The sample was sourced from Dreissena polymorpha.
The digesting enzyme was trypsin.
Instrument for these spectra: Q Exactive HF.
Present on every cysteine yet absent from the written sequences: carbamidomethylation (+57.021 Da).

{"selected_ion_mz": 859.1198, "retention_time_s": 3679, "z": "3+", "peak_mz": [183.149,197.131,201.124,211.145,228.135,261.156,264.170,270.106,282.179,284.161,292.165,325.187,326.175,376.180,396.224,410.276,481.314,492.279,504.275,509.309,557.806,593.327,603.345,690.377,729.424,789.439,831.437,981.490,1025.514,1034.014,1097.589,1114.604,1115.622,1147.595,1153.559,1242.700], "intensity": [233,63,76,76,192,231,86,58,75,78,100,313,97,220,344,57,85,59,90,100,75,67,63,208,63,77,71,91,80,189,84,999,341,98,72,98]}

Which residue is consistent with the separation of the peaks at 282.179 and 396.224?
The residue mass of asparagine (N) is 114.043, which matches the gap of 114.045.

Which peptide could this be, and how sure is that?
APLNITCIDATYKPVEVSVKDNK - 99%

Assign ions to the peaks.
183.15 internal PL-CO; 211.15 internal PL; 228.14 internal LN; 261.16 y_2; 264.17 b_3-H2O; 282.18 b_3; 292.17 internal YK; 325.19 internal PLN; 376.18 y_3; 396.22 b_4; 481.31 a_5; 492.28 b_5-NH3; 504.28 y_4; 509.31 b_5; 557.81 y_10++; 593.33 b_6-NH3; 603.35 y_5; 690.38 y_6; 789.44 y_7; 1025.51 y_18-NH3++; 1034.01 y_18++; 1097.59 y_10-NH3; 1114.60 y_10; 1147.60 y_20++; 1153.56 b_11-NH3; 1242.70 y_11

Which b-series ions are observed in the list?
b3, b4 and b5.

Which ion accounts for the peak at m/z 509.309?
At m/z 509.309: b_5, corresponding to the first 5 residues (APLNI), charge 1+.

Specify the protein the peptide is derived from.
Uncharacterized protein (DPMN_118122, A0A9D4JN80), residues 480 to 502.

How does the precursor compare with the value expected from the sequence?
Expected m/z 859.1194; deviation +0.5 ppm.